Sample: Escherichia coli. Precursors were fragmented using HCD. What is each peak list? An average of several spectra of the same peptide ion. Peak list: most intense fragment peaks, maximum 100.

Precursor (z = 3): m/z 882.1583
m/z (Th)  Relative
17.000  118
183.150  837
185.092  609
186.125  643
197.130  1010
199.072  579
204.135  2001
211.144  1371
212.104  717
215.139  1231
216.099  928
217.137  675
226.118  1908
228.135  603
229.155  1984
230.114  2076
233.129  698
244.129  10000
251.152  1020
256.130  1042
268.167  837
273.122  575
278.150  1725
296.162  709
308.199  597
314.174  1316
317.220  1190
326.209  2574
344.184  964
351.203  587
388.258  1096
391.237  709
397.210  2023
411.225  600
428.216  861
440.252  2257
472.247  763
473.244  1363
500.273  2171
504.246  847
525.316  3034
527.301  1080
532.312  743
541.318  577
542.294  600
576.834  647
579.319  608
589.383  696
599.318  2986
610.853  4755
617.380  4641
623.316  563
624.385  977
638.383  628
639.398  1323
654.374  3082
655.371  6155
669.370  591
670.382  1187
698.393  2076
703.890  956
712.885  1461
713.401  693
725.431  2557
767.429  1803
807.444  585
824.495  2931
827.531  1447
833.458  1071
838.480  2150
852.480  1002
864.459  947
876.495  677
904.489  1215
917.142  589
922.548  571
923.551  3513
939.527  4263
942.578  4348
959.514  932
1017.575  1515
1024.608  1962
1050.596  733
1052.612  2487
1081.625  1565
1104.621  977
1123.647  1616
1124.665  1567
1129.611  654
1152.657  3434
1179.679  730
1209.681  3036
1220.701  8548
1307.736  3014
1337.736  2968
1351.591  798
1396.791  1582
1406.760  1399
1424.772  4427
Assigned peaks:
y2 +GK: 204.14
y3 +I: 317.22
y4 +A: 388.26
y5 +H: 525.32
y6 +V: 624.39
y7 +T: 725.43
y9 +DV: 939.53
y10 +L: 1052.61
y11 +A: 1123.65
y12 +P: 1220.70
y12(2+): 610.85
y13 +S: 1307.74
b6: 654.37
b9 +VAV: 923.55
b10 +T: 1024.61
b11 +G: 1081.63
b11(2+): 541.32
b12 +A: 1152.66
b12(2+): 576.83
b13 +G: 1209.68
b14 +Q: 1337.74
b14(2+): 669.37
b15 +S: 1424.77
b15(2+): 712.89
y2-H2O: 186.13
b11-H2O(2+): 532.31
b15-H2O: 1406.76
b15-H2O(2+): 703.89
a12: 1124.67
a15: 1396.79
p-NH3(3+): 876.50
int(PL-CO): 183.15
int(SP): 185.09
int(PL): 211.14
int(TGA-H2O): 212.10
int(QS): 216.10
int(TGA): 230.11
int(SPA): 256.13
int(GQS): 273.12
int(PALD): 397.21
Candidate sequences:
  VGMPLRVAVTGAGQSPALDVTVHAIGK | very strong
PTMs: none
Calculated monoisotopic mass: 2643.4530 Da
Matched intensity: 48%
Bonds covered: 17 of 26
From protein: Glutamate--tRNA ligase (gltX, P04805)
Taxon: Escherichia coli
Stretches of unproven order: V1-R6, V7-V9, D19-V20, G26-K27